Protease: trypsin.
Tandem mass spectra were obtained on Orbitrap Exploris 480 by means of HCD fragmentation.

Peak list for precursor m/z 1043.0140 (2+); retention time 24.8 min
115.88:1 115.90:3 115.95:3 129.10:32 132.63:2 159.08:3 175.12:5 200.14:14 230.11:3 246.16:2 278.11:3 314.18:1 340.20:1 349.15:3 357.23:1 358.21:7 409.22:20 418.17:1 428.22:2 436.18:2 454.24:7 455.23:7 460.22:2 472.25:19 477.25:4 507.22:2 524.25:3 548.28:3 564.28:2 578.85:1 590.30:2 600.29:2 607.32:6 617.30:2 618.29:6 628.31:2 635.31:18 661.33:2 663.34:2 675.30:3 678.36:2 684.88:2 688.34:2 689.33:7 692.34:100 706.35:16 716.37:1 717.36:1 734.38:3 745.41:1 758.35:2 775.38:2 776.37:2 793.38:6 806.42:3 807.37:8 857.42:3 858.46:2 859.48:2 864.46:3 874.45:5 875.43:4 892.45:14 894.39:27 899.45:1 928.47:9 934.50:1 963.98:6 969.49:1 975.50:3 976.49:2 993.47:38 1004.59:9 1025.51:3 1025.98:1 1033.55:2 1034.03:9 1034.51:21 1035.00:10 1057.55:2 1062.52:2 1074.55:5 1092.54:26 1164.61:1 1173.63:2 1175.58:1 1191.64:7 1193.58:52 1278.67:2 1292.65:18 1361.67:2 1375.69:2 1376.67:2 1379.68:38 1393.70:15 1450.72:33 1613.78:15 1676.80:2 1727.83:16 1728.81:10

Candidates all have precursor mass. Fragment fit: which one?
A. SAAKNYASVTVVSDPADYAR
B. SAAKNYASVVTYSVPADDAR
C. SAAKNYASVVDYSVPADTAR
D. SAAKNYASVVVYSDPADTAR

A.

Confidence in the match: very high
Fragment assignments: 159.08 is b2+, 175.12 is y1+, 200.14 is internal AK, 230.11 is b3+, 246.16 is y2+, 278.11 is internal NY, 314.18 is internal AKN, 340.20 is b4-H2O+, 349.15 is internal NYA, 358.21 is b4+, 409.22 is y3+, 436.18 is internal NYAS, 454.24 is b5-H2O+, 455.23 is b5-NH3+, 472.25 is b5+, 477.25 is internal AKNY, 507.22 is y4-NH3+, 524.25 is y4+, 607.32 is a6+, 617.30 is b6-H2O+, 618.29 is b6-NH3+, 635.31 is b6+, 675.30 is y6-NH3+, 678.36 is a7+, 688.34 is b7-H2O+, 689.33 is b7-NH3+, 692.34 is y6+, 706.35 is b7+, 775.38 is b8-H2O+, 776.37 is b8-NH3+, 793.38 is b8+, 807.37 is y7+, 864.46 is a9+, 874.45 is b9-H2O+, 875.43 is b9-NH3+, 892.45 is b9+, 894.39 is y8+, 928.47 is y17++, 963.98 is y18++, 975.50 is b10-H2O+, 976.49 is b10-NH3+, 993.47 is y9+, 1034.51 is p-NH3++, 1074.55 is b11-H2O+, 1092.54 is y10+, 1173.63 is b12-H2O+, 1175.58 is y11-H2O+, 1191.64 is b12+, 1193.58 is y11+, 1278.67 is b13+, 1292.65 is y12+, 1361.67 is y13-H2O+, 1375.69 is b14-H2O+, 1376.67 is b14-NH3+, 1379.68 is y13+, 1393.70 is b14+, 1450.72 is y14+, 1613.78 is y15+, 1676.80 is b17+, 1727.83 is y16+